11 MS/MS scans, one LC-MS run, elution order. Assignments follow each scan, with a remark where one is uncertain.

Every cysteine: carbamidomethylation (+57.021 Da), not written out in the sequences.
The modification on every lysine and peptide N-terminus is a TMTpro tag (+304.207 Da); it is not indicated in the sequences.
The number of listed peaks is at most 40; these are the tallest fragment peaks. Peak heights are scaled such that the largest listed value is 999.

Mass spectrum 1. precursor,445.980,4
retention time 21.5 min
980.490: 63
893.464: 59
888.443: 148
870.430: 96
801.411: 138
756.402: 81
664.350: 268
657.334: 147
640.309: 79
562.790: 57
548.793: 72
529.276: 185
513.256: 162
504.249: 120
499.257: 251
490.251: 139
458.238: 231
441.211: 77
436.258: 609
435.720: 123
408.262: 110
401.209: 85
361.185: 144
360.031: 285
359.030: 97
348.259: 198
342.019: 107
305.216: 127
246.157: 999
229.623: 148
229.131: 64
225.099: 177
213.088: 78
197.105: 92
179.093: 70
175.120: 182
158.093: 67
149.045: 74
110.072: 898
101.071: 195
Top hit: MPMHSHVQAPDAR [confident, 99%]
Modified residues: only the fixed ones
Calculated mass: 1779.8833 Da
Share of listed intensity explained: 82%
Observed mass: 1779.891 Da
Residues the ladder does not order: P2-M3
Peak annotations: 101.071: Q immonium; 110.072: H immonium; 158.093: y1-NH3; 175.120: y1; 197.105: internal HS-CO; 213.088: internal PD; 225.099: internal HS; 229.131: y2-NH3; 229.623: y4^2+; 246.157: y2; 305.216: tag ion; 361.185: y3; 401.209: b4^2+; 408.262: a1; 435.720: b5-H2O^2+; 436.258: b1; 441.211: y4-NH3; 458.238: y4; 504.249: b6-H2O^2+; 513.256: b6^2+; 529.276: y5; 562.790: b7^2+; 640.309: y6-NH3; 657.334: y6; 664.350: b3; 756.402: y7; 801.411: b4; 870.430: b5-H2O; 888.443: b5; 893.464: y8; 980.490: y9

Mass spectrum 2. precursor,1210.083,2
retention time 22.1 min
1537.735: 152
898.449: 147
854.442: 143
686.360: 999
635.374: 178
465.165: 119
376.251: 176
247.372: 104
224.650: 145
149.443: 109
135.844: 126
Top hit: ASTASCPPASSEAPDGPTNAAR [possible, 60%] or something else [possible, 40%]
Observed mass: 2418.151 Da
Peak annotations: 376.251: b1; 635.374: b4; 686.360: y7; 898.449: y9; 1537.735: y16

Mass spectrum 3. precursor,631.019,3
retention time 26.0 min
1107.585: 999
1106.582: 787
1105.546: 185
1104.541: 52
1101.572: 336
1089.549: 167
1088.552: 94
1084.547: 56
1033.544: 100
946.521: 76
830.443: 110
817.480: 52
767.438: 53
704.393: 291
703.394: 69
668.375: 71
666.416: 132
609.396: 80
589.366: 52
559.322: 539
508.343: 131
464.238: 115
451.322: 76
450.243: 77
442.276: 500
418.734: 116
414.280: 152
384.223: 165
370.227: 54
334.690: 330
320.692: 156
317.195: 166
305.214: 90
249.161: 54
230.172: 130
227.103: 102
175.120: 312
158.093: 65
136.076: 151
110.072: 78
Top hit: HPEVCLGQGTGK [confident, 99%]
Modified residues: only the fixed ones
Calculated mass: 1890.0279 Da
Share of listed intensity explained: 53%
Observed mass: 1890.035 Da
Residues the ladder does not order: P2-E3, L6-Q8
Peak annotations: 110.072: H immonium; 227.103: internal PE; 305.214: tag ion; 334.690: b3^2+; 384.223: b4^2+; 414.280: a1; 442.276: b1; 451.322: y1; 464.238: b5^2+; 508.343: y2; 609.396: y3; 666.416: y4; 668.375: b3; 767.438: b4; 1106.582: y8-H2O; 1107.585: y8-NH3
Apparently also in the isolation window: QGVDIEAAR (2+), giving 175.120: y1; 317.195: y3; 559.322: y5; 589.366: b3; 704.393: b4; 817.480: b5; 830.443: y8; 946.521: b6

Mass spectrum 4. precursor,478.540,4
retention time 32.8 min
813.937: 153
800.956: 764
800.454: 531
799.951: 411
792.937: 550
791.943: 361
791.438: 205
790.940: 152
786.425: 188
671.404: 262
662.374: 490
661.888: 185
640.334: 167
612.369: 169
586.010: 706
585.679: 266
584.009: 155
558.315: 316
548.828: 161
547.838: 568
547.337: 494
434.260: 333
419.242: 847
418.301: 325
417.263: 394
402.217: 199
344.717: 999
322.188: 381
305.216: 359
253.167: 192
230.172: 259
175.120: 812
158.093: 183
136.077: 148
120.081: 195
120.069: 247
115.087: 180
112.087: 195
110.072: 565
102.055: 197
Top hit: ELDKEIRPFR [confident, 99%]
Modified residues: only the fixed ones
Calculated mass: 1910.1235 Da
Share of listed intensity explained: 56%
Observed mass: 1910.131 Da
Residues the ladder does not order: I6-R7
Peak annotations: 102.055: E immonium; 112.087: R-NH3 immonium; 120.081: F immonium; 158.093: y1-NH3; 175.120: y1; 305.216: tag ion; 322.188: y2; 344.717: y5^2+; 402.217: y3-NH3; 417.263: y7^3+; 419.242: y3; 434.260: b1; 547.337: b2; 547.838: b4^2+; 558.315: y4-NH3; 612.369: b5^2+; 662.374: b3; 671.404: y5-NH3; 800.454: y6-NH3

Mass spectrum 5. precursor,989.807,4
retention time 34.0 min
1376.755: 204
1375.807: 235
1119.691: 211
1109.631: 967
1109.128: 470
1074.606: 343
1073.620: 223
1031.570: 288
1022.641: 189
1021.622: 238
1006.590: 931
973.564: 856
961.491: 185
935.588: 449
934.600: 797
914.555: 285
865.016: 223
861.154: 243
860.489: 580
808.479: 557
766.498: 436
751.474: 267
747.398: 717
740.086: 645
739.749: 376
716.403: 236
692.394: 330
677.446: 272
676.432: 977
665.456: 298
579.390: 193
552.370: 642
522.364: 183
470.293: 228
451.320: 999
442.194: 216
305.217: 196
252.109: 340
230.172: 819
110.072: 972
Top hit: SKDKEDLVCSAALHNPQESPATLTK [confident, 99%]
Modified residues: only the fixed ones
Calculated mass: 3955.1831 Da
Share of listed intensity explained: 56%
Observed mass: 3955.199 Da
Residues the ladder does not order: S1-D3, K4-D6, C9-S10, L13-N15, P16-E18, P20-A21
Peak annotations: 110.072: H immonium; 252.109: internal HN; 305.217: tag ion; 442.194: internal PQES; 451.320: y1; 470.293: b3^2+; 552.370: y2; 665.456: y3; 677.446: b4-H2O^2+; 692.394: b10^3+; 739.749: b12^3+; 740.086: b12^3+ isotope; 766.498: y4; 808.479: b6^2+; 861.154: b15^3+; 865.016: b7^2+; 914.555: b8^2+; 934.600: y6; 1021.622: y7; 1073.620: b11^2+; 1109.128: b12^2+; 1109.631: b12^2+ isotope

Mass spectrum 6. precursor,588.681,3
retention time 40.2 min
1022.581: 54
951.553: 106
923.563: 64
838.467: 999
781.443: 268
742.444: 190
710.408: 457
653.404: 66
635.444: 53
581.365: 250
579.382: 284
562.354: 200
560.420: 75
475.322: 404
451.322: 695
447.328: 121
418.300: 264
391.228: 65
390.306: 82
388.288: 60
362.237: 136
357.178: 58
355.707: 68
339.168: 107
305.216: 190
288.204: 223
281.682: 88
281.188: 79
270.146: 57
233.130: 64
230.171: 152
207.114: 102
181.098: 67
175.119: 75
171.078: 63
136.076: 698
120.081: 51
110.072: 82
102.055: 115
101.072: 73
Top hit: LYEAGLAYQK [confident, 99%]
Modified residues: only the fixed ones
Calculated mass: 1763.0115 Da
Share of listed intensity explained: 69%
Observed mass: 1763.021 Da
Residues the ladder does not order: none
Peak annotations: 101.072: Q immonium; 102.055: E immonium; 136.076: Y immonium; 281.682: y2-NH3^2+; 305.216: tag ion; 390.306: a1; 418.300: b1; 451.322: y1; 562.354: y2-NH3; 579.382: y2; 581.365: b2; 710.408: b3; 742.444: y3; 781.443: b4; 838.467: b5; 951.553: b6; 1022.581: b7

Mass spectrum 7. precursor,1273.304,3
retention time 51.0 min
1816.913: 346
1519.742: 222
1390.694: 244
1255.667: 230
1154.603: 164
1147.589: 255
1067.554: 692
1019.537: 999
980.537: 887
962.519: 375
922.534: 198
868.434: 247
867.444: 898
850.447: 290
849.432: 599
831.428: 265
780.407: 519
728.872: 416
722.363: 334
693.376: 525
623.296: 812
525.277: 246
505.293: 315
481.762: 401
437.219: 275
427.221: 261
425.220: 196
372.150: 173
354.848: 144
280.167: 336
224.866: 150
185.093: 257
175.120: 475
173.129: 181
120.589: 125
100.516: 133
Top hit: AESTSSISSTNSLSAATTPTVENEQPSLVWFDR selected as M+1 [probable, 90%]
Modified residues: only the fixed ones
Calculated mass: 3815.8662 Da
Share of listed intensity explained: 73%
Observed mass: 3816.890 Da (M+1 peak)
Residues the ladder does not order: A1-E2, S3-T4, N11-T18, P19-V21, N23-E24, P26-L28, F31-D32
Peak annotations: 175.120: y1; 185.093: internal PS; 427.221: internal PTVE; 437.219: y3; 505.293: b2; 623.296: y4; 693.376: b4; 722.363: y5; 780.407: b5; 849.432: b6-H2O; 867.444: b6; 962.519: b7-H2O; 980.537: b7; 1019.537: y8; 1067.554: b8; 1147.589: y9; 1154.603: b9; 1255.667: b10; 1390.694: y11; 1519.742: y12; 1816.913: y15

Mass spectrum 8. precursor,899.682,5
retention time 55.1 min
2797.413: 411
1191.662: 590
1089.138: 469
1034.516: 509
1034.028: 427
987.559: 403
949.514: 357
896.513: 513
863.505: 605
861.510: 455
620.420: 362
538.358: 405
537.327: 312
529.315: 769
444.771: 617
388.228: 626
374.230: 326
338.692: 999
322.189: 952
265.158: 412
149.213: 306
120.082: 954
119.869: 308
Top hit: SHFVLIAGEPLREPVVQHGPFVMNTNEEISQAILDFR [possible, 60%] or something else [possible, 40%]
Observed mass: 4493.374 Da
Peak annotations: 120.082: F immonium; 265.158: b2^2+; 322.189: y2; 338.692: b3^2+; 388.228: b4^2+; 444.771: b5^2+; 529.315: b2; 949.514: y8; 1089.138: b17^2+; 1191.662: y10

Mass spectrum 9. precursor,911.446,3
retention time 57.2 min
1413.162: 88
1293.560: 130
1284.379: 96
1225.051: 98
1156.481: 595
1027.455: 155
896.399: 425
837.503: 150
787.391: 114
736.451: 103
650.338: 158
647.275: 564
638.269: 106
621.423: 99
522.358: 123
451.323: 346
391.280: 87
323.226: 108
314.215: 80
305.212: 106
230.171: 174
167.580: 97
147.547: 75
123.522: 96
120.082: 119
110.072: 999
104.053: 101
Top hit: SEEMDMEHIMTWATDVAK [confident, 99%]
Modified residues: only the fixed ones
Calculated mass: 2731.3153 Da
Share of listed intensity explained: 75%
Observed mass: 2731.316 Da
Residues the ladder does not order: S1-E3, M4-D5, I9-A13
Peak annotations: 104.053: M immonium; 110.072: H immonium; 451.323: y1; 522.358: y2; 621.423: y3; 638.269: b8-H2O^2+; 647.275: b8^2+; 650.338: b3; 736.451: y4; 837.503: y5; 896.399: b5; 1027.455: b6; 1156.481: b7; 1293.560: b8

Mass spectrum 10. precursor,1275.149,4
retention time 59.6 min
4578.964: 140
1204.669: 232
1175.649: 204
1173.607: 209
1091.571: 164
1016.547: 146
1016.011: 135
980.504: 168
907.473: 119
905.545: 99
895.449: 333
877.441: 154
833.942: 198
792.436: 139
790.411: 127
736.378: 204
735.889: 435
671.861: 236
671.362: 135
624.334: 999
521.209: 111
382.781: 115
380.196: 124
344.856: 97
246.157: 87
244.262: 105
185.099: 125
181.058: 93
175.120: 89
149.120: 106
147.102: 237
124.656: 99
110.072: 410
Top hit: GFDPSSPVLHELTFQAMSYDLLPIENDVYKYETSGIGEAR [probable, 90%]
Modified residues: only the fixed ones
Calculated mass: 5096.5614 Da
Share of listed intensity explained: 61%
Observed mass: 5096.567 Da
Residues the ladder does not order: G1-D3, P4-S6, P7-V8, T13-Q15, A16-E32, T33-E38
Peak annotations: 110.072: H immonium; 175.120: y1; 246.157: y2; 380.196: internal LHE; 624.334: b3; 671.362: b10^2+; 735.889: b11^2+; 790.411: y8; 792.436: b12^2+; 833.942: b13-H2O^2+; 877.441: b6-H2O; 895.449: b6; 907.473: b14-H2O^2+; 980.504: b15^2+; 1091.571: b8; 1204.669: b9

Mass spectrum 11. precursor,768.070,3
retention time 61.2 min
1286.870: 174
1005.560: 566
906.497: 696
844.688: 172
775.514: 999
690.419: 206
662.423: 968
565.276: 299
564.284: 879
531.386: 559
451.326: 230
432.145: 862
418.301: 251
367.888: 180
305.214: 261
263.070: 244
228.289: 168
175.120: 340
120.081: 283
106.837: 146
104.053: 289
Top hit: LLMLIEM[Oxidation]SLQMDPEYR [possible, 50%] or LLMLIEMSLQM[Oxidation]DPEYR [possible, 40%]
The doubt is over which residue is modified.
Observed mass: 2301.188 Da
Peak annotations under the best match: 104.053: M immonium; 175.120: y1; 418.301: b1; 531.386: b2; 564.284: y4; 662.423: b3; 775.514: b4

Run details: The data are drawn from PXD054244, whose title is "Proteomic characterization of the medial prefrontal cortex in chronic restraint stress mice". The sample derives from Mus musculus. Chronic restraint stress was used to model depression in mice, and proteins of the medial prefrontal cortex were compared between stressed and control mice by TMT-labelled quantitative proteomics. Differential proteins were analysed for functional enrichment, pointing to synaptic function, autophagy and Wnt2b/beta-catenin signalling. Sample conditions: material: medial prefrontal cortex. The enzyme used for digestion was trypsin. The instrument in this experiment was Orbitrap Fusion Lumos.